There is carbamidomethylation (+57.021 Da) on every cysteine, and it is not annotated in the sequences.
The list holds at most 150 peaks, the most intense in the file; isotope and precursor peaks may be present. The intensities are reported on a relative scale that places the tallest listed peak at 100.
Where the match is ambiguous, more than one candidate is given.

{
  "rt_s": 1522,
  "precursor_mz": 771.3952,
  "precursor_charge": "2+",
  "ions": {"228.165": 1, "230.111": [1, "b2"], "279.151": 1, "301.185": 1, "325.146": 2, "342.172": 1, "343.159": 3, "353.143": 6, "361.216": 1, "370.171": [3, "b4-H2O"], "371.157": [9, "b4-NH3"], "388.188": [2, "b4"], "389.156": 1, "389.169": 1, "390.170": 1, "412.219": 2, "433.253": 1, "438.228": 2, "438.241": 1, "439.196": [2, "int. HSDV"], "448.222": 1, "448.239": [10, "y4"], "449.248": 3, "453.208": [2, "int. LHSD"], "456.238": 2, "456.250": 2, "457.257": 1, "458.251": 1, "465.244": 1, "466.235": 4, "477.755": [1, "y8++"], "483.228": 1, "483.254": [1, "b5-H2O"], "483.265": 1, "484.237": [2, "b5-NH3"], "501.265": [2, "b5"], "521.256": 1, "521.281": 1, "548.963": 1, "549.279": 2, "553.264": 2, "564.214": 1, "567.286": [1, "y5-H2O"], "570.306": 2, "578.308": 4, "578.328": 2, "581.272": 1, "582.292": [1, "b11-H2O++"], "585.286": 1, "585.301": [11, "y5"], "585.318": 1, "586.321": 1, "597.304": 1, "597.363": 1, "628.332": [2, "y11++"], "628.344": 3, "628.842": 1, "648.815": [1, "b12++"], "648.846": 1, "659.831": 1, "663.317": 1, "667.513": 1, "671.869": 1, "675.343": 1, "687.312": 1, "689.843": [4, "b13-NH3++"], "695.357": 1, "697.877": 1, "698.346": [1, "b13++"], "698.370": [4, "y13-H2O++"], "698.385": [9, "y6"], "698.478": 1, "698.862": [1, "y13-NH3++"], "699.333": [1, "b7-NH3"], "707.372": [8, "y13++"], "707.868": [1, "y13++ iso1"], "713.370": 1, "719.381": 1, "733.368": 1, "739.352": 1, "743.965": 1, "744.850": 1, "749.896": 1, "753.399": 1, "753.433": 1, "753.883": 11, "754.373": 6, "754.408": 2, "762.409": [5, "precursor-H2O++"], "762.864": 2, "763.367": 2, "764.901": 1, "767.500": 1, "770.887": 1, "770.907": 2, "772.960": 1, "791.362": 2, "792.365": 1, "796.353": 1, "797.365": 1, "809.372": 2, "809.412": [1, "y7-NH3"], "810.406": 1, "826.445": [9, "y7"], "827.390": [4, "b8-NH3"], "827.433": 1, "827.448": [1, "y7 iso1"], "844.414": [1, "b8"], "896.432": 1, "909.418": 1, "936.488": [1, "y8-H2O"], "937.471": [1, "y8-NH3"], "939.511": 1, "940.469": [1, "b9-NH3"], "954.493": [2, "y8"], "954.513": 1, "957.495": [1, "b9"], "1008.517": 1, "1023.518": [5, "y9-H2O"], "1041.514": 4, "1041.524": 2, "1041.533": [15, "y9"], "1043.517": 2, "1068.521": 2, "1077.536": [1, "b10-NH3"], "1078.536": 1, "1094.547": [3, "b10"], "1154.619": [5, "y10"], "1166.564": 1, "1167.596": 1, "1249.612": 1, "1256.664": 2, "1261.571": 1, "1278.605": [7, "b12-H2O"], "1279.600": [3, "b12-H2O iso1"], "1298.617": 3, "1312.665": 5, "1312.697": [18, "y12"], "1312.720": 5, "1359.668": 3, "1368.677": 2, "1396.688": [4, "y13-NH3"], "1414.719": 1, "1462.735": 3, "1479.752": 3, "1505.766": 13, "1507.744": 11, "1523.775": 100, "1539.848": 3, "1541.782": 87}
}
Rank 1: QTGTISQQLHSDVK
Estimated confidence: high
Competing matches: none found
Chemical formula: C64H108N20O24
Calculated monoisotopic mass: 1540.7845 Da
Intensity explained: 30%
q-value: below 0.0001
Source protein: Lipoprotein (D1632_13195, A0A3M7L8L6)
Location: 308-321
Order not fixed by the main ion series: S11-D12

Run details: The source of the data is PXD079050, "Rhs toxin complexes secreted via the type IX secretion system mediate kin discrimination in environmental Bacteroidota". Sample source (organism): Chryseobacterium nematophagum. Conditions of this sample: material: culture supernatant (secreted proteins); genotype: wild type; time: overnight culture; extract: TCA precipitation. Digestion was done with trypsin. Acquired on timsTOF HT.